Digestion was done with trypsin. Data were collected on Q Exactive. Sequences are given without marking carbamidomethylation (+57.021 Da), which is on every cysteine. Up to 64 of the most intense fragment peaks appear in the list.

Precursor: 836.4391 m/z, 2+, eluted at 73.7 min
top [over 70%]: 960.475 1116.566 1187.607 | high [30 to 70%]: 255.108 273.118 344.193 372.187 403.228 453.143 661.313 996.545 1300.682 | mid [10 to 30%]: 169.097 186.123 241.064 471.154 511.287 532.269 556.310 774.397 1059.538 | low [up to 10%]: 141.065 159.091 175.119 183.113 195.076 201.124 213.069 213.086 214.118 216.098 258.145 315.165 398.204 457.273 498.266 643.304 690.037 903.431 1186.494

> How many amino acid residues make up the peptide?
16 residues in total.

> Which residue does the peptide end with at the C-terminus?
K = lysine.

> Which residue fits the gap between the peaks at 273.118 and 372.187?
The interval measures 99.069 and matches valine (V), residue mass 99.068.

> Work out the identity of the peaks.
  403.228 y4
  532.269 y5
  661.313 y6
  774.397 y7
  960.475 y8
  1059.538 y9
  1116.566 y10
  1187.607 y11
  1300.682 y12
  273.118 b3
  372.187 b4
  556.310 b6
  258.145 y2-NH3
  315.165 y3-NH3
  643.304 y6-H2O
  141.065 b2-H2O
  255.108 b3-H2O
  344.193 a4
  186.123 internal NV-CO
  214.118 internal NV
  216.098 internal TN
  159.091 W immonium

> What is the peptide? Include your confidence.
{"GTNVIAGVWLEEAGQK": 0.99}

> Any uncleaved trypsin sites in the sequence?
It has none.